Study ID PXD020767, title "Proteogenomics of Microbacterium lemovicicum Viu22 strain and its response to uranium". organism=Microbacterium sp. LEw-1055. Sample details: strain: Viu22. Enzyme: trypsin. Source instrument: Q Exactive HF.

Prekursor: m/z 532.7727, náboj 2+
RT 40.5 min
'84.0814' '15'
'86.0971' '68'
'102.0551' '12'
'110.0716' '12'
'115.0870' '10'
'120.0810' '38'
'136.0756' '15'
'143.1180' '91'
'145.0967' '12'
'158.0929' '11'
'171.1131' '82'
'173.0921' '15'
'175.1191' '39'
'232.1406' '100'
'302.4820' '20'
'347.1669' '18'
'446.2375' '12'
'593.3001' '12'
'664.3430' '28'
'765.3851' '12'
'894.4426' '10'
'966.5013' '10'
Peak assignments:
175.1191  y(1)
232.1406  y(2)
347.1669  y(3)
446.2375  y(4)
593.3001  y(5)
664.3430  y(6)
765.3851  y(7)
894.4426  y(8)
171.1131  b(2)
158.0929  y(1)-NH3
143.1180  a(2)
145.0967  int. TA-CO
173.0921  int. TA
102.0551  imm(E)
120.0810  imm(F)
Top hit: VAETAFVDGR, very high
Modifications: none | Theoretical neutral mass: 1063.5298 Da | Precursor error: +1.0 ppm | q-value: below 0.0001 | Observed mass: 1063.531 Da